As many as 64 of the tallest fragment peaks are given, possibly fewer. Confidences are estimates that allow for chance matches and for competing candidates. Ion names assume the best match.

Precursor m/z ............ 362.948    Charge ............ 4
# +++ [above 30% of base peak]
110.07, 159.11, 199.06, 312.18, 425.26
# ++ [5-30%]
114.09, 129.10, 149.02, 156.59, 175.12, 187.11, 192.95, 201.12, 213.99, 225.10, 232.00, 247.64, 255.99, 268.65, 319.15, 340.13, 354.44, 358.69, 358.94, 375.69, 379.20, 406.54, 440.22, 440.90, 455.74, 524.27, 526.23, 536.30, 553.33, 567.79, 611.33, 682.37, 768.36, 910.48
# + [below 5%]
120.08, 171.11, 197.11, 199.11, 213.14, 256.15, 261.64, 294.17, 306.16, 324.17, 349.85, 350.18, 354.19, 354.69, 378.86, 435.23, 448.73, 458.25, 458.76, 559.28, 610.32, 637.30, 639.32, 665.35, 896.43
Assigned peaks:
m/z 175.12: y1 +R
m/z 312.18: y2 +H
m/z 156.59: y2²⁺
m/z 425.26: y3 +L
m/z 213.14: y3²⁺
m/z 553.33: y4 +Q
m/z 682.37: y5 +E
m/z 910.48: y7 +DL
m/z 455.74: y7²⁺
m/z 524.27: y8²⁺ +H
m/z 349.85: y8³⁺
m/z 567.79: y9²⁺ +S
m/z 378.86: y9³⁺
m/z 440.90: y11³⁺ +SV
m/z 448.73: b8²⁺
m/z 294.17: y2-H2O
m/z 536.30: y4-NH3
m/z 268.65: y4-NH3²⁺
m/z 665.35: y5-NH3
m/z 559.28: y9-NH3²⁺
m/z 199.11: b2-NH3
m/z 261.64: b5-NH3²⁺
m/z 637.30: b6-NH3
m/z 319.15: b6-NH3²⁺
m/z 375.69: b7-NH3²⁺
m/z 440.22: b8-NH3²⁺
m/z 358.69: precursor-NH3⁴⁺
m/z 159.11: int SV-CO
m/z 187.11: int SV
m/z 197.11: int SH-CO
m/z 225.10: int SH
m/z 324.17: int VSH
m/z 340.13: int SHD
m/z 110.07: immonium H
m/z 350.18: y8³⁺+i
m/z 358.94: precursor-NH3⁴⁺+i
Candidate: KSVSHDLEQLHR (secure)
Elemental formula: C61H101N21O20 | Bond coverage: 9 of 11 | Protein's organism: Homo sapiens | Precursor neutral mass: 1447.763 Da | Order taken from the database: S2-V3, D6-L7

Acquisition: Sample species: Homo sapiens. The data were collected using HCD fragmentation.